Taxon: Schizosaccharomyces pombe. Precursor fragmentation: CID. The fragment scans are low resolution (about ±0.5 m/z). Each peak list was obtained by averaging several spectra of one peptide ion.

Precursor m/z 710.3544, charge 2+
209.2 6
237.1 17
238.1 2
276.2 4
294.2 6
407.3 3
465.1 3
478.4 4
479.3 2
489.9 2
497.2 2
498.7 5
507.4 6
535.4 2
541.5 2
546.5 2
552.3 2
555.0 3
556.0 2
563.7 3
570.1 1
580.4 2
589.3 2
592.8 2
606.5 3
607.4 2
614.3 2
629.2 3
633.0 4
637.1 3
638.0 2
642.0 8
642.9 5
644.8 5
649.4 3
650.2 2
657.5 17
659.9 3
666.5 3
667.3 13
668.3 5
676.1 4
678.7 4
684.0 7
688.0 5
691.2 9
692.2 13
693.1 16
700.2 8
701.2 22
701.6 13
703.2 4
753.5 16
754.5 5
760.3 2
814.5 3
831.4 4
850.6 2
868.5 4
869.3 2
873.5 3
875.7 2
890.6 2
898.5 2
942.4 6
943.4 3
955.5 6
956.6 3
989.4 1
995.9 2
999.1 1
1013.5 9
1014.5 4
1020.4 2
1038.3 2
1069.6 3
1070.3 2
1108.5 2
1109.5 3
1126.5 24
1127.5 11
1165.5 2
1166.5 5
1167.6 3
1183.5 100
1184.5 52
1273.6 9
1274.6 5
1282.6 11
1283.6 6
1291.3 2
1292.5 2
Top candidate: HVGGNSDFQALFK
How sure: 99%
Not ruled out: nothing close
Modifications: none | Intensity explained: 57% | Protein: Glutaredoxin-1 (grx1, O36032) | Position in protein: 78-90 | Order not fixed by the main ion series: L11-F12
Peak labels:
  209.2 a2
  237.1 b2
  407.3 y3
  552.3 b6
  606.5 y5
  667.3 b7
  668.3 b7 13C
  701.2 precursor-H2O++
  753.5 y6
  754.5 y6 13C
  814.5 b8
  868.5 y7
  942.4 b9
  943.4 b9 13C
  955.5 y8
  956.6 y8 13C
  1013.5 b10
  1014.5 b10 13C
  1069.6 y9
  1126.5 b11 or y10
  1165.5 y11-H2O
  1183.5 y11
  1184.5 y11 13C
  1273.6 b12
  1274.6 b12 13C
  1282.6 y12
  1283.6 y12 13C